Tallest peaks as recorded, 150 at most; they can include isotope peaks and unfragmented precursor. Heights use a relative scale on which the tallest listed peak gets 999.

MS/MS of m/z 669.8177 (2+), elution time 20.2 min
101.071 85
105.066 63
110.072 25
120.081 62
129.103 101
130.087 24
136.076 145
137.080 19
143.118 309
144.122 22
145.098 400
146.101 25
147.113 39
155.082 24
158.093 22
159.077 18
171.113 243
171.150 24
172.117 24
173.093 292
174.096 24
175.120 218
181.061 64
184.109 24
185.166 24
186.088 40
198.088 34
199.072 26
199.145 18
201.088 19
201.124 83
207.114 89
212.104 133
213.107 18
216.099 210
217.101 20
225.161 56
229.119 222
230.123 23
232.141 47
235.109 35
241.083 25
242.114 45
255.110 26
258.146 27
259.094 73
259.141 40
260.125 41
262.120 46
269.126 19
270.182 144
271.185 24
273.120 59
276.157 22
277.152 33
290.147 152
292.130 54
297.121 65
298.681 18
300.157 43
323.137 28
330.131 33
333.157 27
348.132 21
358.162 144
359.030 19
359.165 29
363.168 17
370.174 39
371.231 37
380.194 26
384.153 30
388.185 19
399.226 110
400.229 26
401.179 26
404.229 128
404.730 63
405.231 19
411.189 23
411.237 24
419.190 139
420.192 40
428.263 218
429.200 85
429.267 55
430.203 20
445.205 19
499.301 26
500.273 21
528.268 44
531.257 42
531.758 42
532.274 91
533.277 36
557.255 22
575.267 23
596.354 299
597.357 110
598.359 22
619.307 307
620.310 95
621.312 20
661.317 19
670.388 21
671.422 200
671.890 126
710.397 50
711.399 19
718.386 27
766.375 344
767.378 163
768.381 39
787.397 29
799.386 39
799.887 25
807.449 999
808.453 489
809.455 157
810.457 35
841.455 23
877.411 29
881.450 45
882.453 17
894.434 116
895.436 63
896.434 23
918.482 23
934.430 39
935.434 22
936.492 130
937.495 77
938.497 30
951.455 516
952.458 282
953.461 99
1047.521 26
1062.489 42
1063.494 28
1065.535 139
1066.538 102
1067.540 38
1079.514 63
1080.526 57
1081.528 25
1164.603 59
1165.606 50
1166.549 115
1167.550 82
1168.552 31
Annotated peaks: 175.120 y1, 290.147 y2, 419.190 y3, 532.274 y4, 619.307 y5, 766.375 y6, 894.434 y7, 951.455 y8, 1079.514 y9, 1166.549 y10, 173.093 b2, 260.125 b3, 388.185 b4, 445.205 b5, 158.093 y1-NH3, 273.120 y2-NH3, 401.179 y3-H2O, 877.411 y7-NH3, 934.430 y8-NH3, 1062.489 y9-NH3, 531.257 y9-H2O^2+, 575.267 y10-NH3^2+, 155.082 b2-H2O, 242.114 b3-H2O, 370.174 b4-H2O, 145.098 a2, 333.157 internal-GQF, 358.162 internal-IED, 363.168 internal-QFS, 420.192 internal-GQFS, 101.071 immonium Q, 120.081 immonium F, 146.101 a2 isotope, 174.096 b2 isotope, 359.165 internal-IED isotope, 531.758 y9-H2O^2+ isotope, 533.277 y4 isotope, 620.310 y5 isotope, 621.312 y5 2nd isotope, 767.378 y6 isotope, 768.381 y6 2nd isotope, 895.436 y7 isotope, 896.434 y7 2nd isotope, 935.434 y8-NH3 isotope, 952.458 y8 isotope, 953.461 y8 2nd isotope, 1063.494 y9-NH3 isotope, 1080.526 y9 isotope, 1081.528 y9 2nd isotope, 1167.550 y10 isotope, 1168.552 y10 2nd isotope
Assignment: TASQGQFSIEDR (99%)
Calculated mass: 1337.6212 Da
Precursor mass error: -0.2 ppm
Bond coverage: 10 of 11
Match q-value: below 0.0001
Measured neutral mass: 1337.621 Da
Order taken from the database: T1-A2

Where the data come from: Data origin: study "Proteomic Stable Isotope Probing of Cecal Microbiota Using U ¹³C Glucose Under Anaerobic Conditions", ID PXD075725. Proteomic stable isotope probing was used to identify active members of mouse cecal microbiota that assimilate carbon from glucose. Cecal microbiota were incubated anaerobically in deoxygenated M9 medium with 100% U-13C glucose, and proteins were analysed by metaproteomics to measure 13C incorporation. Sample details: organism: mouse cecal microbiota; treatment: 100% U-13C glucose labelling; medium: deoxygenated M9 medium with 0.3 g/L sodium thioglycolate; setting: anaerobic incubation. Protease: trypsin. Recorded with HCD fragmentation (instrument: Orbitrap Fusion Lumos).